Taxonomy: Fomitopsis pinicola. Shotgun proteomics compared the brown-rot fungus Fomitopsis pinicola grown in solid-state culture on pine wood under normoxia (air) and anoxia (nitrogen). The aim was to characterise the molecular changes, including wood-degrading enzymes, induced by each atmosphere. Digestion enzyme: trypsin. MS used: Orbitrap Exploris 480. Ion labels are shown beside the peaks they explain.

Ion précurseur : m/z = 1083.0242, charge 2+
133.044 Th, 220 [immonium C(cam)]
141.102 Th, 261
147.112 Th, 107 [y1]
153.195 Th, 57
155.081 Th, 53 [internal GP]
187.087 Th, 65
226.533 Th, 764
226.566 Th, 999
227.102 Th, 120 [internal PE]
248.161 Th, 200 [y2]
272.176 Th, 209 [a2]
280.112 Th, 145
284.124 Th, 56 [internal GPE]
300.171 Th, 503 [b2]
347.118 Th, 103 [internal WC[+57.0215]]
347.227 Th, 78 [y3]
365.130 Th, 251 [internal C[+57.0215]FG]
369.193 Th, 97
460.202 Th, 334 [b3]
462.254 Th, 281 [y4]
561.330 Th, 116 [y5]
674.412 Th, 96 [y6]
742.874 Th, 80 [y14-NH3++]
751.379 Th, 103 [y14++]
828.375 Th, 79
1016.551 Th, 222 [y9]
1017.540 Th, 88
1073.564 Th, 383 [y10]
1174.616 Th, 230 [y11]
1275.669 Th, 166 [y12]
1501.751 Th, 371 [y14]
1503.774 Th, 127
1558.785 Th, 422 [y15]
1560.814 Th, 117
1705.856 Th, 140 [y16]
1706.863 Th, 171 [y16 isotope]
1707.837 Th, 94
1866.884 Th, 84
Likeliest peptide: IWC[+57.0215]FGPETTGPNMLVDVTK, probability 99%
PTMs: carbamidomethylation on C3; Elemental formula: C97H149N23O29S2; Calculated monoisotopic mass: 2164.0333 Da; Mass error: +0.3 ppm; Intensity explained: 63%; Measured neutral mass: 2164.034 Da; Residues the ladder does not order: I1-W2, P6-E7, P11-M13